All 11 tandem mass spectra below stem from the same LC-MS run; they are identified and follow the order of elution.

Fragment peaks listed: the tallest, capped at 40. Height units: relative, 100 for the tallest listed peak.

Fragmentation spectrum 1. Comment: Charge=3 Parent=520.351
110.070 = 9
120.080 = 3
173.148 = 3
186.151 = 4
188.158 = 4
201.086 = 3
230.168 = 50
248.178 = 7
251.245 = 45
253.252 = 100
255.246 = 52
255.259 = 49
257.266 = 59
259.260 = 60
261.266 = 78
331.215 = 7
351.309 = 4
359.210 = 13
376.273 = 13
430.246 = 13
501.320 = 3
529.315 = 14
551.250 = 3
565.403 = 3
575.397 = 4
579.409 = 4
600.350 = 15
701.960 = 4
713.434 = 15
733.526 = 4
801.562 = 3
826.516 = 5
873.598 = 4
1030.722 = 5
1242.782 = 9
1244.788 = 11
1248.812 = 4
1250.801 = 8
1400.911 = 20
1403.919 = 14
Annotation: 376.273 = y1 | 733.526 = y2 | 1030.722 = y5 | 565.403 = y6^2+ | 359.210 = b1 | 430.246 = b2 | 529.315 = b3 | 600.350 = b4 | 713.434 = b5 | 826.516 = b6 | 331.215 = a1 | 501.320 = a3 | 230.168 = whole tag
ID: [TMT6plex]-EAVALLK[TMT6plex]K[TMT6plex]
Chance of being right: 99%
Modified residues: a TMT 6/10/11-plex tag on the N-terminus, a TMT 6/10/11-plex tag on K7 and a TMT 6/10/11-plex tag on K8 | Intensity explained: 22%

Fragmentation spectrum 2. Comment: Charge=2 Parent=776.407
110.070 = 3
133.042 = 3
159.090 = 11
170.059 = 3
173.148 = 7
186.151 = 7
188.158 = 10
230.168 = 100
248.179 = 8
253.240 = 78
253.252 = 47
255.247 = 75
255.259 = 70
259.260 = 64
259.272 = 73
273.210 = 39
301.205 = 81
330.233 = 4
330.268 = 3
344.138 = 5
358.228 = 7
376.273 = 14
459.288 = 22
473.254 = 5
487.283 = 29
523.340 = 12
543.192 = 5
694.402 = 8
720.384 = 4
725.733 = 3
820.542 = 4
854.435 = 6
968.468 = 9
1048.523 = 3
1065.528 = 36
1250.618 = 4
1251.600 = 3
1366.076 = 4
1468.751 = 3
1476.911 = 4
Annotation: 376.273 = y1 | 523.340 = y2 | 694.402 = y4 | 854.435 = y5 | 968.468 = y7 | 1065.528 = y8 | 1251.600 = y9 | 301.205 = b1 | 487.283 = b2 | 273.210 = a1 | 459.288 = a2 | 543.192 = int. PGGC[Carbamidomethyl]GN | 133.042 = imm(C(cam)) | 159.090 = imm(W) | 230.168 = whole tag
ID: [TMT6plex]-AWPGGC[Carbamidomethyl]GNFK[TMT6plex]
Chance of being right: 99%
Modified residues: a TMT 6/10/11-plex tag on the N-terminus, carbamidomethylation on C6 and a TMT 6/10/11-plex tag on K10 | Intensity explained: 43%

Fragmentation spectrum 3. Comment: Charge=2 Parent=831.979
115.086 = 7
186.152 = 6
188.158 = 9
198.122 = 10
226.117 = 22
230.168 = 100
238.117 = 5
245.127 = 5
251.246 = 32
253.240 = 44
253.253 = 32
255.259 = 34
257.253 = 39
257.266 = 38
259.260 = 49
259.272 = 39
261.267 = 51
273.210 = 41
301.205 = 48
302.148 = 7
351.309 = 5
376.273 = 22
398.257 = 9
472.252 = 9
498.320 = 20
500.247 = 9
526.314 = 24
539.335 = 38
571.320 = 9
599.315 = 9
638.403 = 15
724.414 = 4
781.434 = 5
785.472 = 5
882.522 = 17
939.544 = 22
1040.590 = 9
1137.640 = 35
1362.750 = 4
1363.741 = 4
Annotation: 376.273 = y1 | 539.335 = y2 | 638.403 = y3 | 785.472 = y4 | 882.522 = y5 | 939.544 = y6 | 1040.590 = y7 | 1137.640 = y8 | 1362.750 = y10 | 301.205 = b1 | 398.257 = b2 | 526.314 = b3 | 724.414 = b5 | 781.434 = b6 | 273.210 = a1 | 498.320 = a3 | 302.148 = int. GPF | 500.247 = int. PTGPF | 599.315 = int. PTGPFV | 230.168 = whole tag
ID: [TMT6plex]-APQPTGPFVYK[TMT6plex]
Chance of being right: 99%
Modified residues: a TMT 6/10/11-plex tag on the N-terminus and a TMT 6/10/11-plex tag on K11 | Intensity explained: 50%

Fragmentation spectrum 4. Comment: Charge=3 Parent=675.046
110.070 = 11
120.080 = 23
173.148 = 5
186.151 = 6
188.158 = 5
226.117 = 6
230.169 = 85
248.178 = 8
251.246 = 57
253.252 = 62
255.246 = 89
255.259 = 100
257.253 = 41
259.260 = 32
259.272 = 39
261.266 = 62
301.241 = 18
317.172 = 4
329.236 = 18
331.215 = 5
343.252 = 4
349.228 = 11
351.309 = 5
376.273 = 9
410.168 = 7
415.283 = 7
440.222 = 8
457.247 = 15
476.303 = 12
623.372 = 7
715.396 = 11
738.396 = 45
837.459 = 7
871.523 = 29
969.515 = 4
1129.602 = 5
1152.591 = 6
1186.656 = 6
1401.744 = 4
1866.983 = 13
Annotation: 457.247 = y4 | 871.523 = y6 | 1186.656 = y9 | 329.236 = b1 | 476.303 = b2 | 623.372 = b3 | 738.396 = b4 | 837.459 = b5 | 440.222 = y4-NH3 | 969.515 = y7-NH3 | 301.241 = a1 | 410.168 = int. FFD | 120.080 = imm(F) | 230.169 = whole tag
ID: [TMT6plex]-VFFDVSIDGK[TMT6plex]PQGR
Chance of being right: 99%
Modified residues: a TMT 6/10/11-plex tag on the N-terminus and a TMT 6/10/11-plex tag on K10 | Intensity explained: 32%

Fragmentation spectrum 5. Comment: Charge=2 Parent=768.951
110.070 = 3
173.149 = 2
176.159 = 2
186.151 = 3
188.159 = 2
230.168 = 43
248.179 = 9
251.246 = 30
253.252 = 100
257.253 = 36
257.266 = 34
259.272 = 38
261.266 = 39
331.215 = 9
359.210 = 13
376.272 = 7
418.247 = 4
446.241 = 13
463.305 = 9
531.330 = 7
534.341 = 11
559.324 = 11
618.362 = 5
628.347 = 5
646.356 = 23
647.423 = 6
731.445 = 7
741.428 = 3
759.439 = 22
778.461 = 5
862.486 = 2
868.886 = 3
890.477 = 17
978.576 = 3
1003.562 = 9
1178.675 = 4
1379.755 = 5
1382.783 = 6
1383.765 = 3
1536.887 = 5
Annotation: 376.272 = y1 | 463.305 = y2 | 534.341 = y3 | 647.423 = y4 | 778.461 = y5 | 978.576 = y7 | 359.210 = b1 | 446.241 = b2 | 559.324 = b3 | 646.356 = b4 | 759.439 = b5 | 890.477 = b6 | 1003.562 = b7 | 628.347 = b4-H2O | 741.428 = b5-H2O | 331.215 = a1 | 418.247 = a2 | 531.330 = a3 | 618.362 = a4 | 731.445 = a5 | 862.486 = a6 | 1536.887 = prec | 230.168 = whole tag
ID: [TMT6plex]-ESLSLMLASK[TMT6plex]
Chance of being right: 99%
Modified residues: a TMT 6/10/11-plex tag on the N-terminus and a TMT 6/10/11-plex tag on K10 | Intensity explained: 43%

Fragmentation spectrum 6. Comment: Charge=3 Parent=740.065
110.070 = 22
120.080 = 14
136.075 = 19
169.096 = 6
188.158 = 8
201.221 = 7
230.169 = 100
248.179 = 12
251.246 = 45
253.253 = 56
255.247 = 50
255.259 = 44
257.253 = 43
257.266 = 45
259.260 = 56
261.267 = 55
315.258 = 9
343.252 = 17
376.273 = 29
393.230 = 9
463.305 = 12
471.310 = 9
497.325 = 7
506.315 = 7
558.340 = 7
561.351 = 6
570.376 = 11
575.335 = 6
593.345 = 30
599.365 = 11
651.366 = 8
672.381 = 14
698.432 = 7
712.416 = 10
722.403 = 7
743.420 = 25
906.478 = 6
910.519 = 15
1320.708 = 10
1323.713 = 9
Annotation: 376.273 = y1 | 463.305 = y2 | 651.366 = y4 | 558.340 = b3 | 672.381 = b4 | 743.420 = b5 | 906.478 = b6 | 120.080 = imm(F) | 136.075 = imm(Y) | 230.169 = whole tag
ID: [TMT6plex]-VTQNAYSQVVTFGMSK[TMT6plex]
Chance of being right: 90%
Modified residues: a TMT 6/10/11-plex tag on the N-terminus and a TMT 6/10/11-plex tag on K16 | Intensity explained: 27%

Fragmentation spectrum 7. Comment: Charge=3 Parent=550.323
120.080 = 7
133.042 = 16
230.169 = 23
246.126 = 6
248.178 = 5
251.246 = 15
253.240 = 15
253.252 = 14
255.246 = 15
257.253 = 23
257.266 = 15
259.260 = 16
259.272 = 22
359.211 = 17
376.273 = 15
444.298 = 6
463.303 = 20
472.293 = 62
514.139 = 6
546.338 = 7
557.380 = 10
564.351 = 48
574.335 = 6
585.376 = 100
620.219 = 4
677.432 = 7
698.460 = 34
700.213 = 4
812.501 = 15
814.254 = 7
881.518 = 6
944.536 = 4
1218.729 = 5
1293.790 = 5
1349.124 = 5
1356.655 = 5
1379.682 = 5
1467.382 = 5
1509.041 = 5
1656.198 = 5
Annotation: 376.273 = y1 | 463.303 = y2 | 564.351 = y3 | 677.432 = y4 | 359.211 = b1 | 472.293 = b2 | 585.376 = b3 | 698.460 = b4 | 812.501 = b5 | 546.338 = y3-H2O | 444.298 = a2 | 557.380 = a3 | 133.042 = imm(C(cam)) | 230.169 = whole tag
ID: [TMT6plex]-ELLLNC[Carbamidomethyl]LTSK[TMT6plex]
Chance of being right: 99%
Modified residues: a TMT 6/10/11-plex tag on the N-terminus, carbamidomethylation on C6 and a TMT 6/10/11-plex tag on K10 | Intensity explained: 62%

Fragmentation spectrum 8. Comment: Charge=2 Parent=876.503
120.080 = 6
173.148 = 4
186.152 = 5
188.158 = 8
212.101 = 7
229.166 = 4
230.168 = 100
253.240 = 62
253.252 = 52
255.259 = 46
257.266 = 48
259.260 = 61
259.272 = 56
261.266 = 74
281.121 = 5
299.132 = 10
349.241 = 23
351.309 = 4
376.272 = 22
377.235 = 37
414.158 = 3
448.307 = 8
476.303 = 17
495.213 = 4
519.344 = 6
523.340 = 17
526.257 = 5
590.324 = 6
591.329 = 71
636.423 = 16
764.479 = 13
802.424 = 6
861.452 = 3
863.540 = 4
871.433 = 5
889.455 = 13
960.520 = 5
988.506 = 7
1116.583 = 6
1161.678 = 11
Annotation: 376.272 = y1 | 523.340 = y2 | 636.423 = y3 | 764.479 = y4 | 863.540 = y5 | 1161.678 = y8 | 377.235 = b1 | 476.303 = b2 | 591.329 = b3 | 802.424 = b5 | 889.455 = b6 | 1116.583 = b8 | 349.241 = a1 | 448.307 = a2 | 281.121 = int. PNS-H2O | 299.132 = int. PNS | 414.158 = int. DPNS | 526.257 = int. PNSVQ | 120.080 = imm(F) | 230.168 = whole tag
ID: [TMT6plex]-FVDPNSVQLFK[TMT6plex]
Chance of being right: 99%
Modified residues: a TMT 6/10/11-plex tag on the N-terminus and a TMT 6/10/11-plex tag on K11 | Intensity explained: 45%

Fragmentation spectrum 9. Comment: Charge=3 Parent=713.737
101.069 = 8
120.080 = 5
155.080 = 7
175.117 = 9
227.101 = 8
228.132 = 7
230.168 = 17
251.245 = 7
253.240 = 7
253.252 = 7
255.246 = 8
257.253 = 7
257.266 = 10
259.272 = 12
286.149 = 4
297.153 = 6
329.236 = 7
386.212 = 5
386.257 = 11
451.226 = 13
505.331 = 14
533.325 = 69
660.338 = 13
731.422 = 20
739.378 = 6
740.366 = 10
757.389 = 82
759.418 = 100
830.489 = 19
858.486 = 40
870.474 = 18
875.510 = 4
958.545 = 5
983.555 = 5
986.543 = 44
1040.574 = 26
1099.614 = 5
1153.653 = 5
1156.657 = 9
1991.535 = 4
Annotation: 175.117 = y1 | 660.338 = y7 | 757.389 = y8 | 870.474 = y9 | 983.555 = y10 | 1040.574 = y11 | 1153.653 = y12 | 329.236 = b1 | 386.257 = b2 | 533.325 = b3 | 759.418 = b5 | 858.486 = b6 | 986.543 = b7 | 1156.657 = b9 | 286.149 = y2-NH3 | 386.212 = y3-H2O | 739.378 = y8-H2O | 740.366 = y8-NH3 | 505.331 = a3 | 731.422 = a5 | 830.489 = a6 | 958.545 = a7 | 155.080 = int. PG | 227.101 = int. PE | 228.132 = int. VQ | 297.153 = int. PGAA | 101.069 = imm(Q) | 120.080 = imm(F) | 230.168 = whole tag
ID: [TMT6plex]-VGFPEVQIGLLPGAAGTQR
Chance of being right: 99%
Modified residues: a TMT 6/10/11-plex tag on the N-terminus | Intensity explained: 87%

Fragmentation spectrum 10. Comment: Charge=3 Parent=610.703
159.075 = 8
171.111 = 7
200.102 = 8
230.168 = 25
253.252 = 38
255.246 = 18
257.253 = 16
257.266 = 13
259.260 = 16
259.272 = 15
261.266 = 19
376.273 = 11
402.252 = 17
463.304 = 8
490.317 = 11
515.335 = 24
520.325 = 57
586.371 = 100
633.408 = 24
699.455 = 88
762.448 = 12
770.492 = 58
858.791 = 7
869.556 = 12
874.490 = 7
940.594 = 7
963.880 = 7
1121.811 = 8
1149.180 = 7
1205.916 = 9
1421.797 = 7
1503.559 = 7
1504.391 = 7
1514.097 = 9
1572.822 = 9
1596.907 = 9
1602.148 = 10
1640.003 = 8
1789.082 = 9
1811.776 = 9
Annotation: 376.273 = y1 | 463.304 = y2 | 520.325 = y3 | 633.408 = y4 | 762.448 = y5 | 402.252 = b2 | 515.335 = b3 | 586.371 = b4 | 699.455 = b5 | 770.492 = b6 | 869.556 = b7 | 940.594 = b8 | 171.111 = int. AV | 200.102 = int. AQ | 230.168 = whole tag
ID: [TMT6plex]-TAIALAVAQELGSK[TMT6plex]
Chance of being right: 99%
Modified residues: a TMT 6/10/11-plex tag on the N-terminus and a TMT 6/10/11-plex tag on K14 | Intensity explained: 62%

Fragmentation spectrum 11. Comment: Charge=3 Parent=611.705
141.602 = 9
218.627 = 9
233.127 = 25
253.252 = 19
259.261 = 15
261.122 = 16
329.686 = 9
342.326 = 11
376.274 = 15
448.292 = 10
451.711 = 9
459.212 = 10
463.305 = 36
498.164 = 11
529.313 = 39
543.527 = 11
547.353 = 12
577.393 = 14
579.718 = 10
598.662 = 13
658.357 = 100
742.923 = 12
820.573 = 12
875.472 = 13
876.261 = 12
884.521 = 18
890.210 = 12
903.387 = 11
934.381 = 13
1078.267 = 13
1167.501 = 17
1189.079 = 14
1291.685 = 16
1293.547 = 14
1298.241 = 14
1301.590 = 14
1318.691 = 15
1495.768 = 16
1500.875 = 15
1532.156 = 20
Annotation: 376.274 = y1 | 463.305 = y2 | 529.313 = b3 | 658.357 = b4 | 884.521 = b6
ID: [TMT6plex]-ALDEILPYLLSK[TMT6plex]
Chance of being right: 90%
Modified residues: a TMT 6/10/11-plex tag on the N-terminus and a TMT 6/10/11-plex tag on K12 | Intensity explained: 31%

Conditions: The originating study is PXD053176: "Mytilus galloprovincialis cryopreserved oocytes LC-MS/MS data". The sample was obtained from Mytilus galloprovincialis. Recorded for this sample: material: oocytes; multiplexed conditions: seawater control, DMSO 1.5 M, ethylene glycol 1.5 M, each cryoprotectant with flash freezing or monitored slow freezing; fraction: 7. Proteins were proteolysed with trypsin. The instrument in this experiment was LTQ Orbitrap Elite.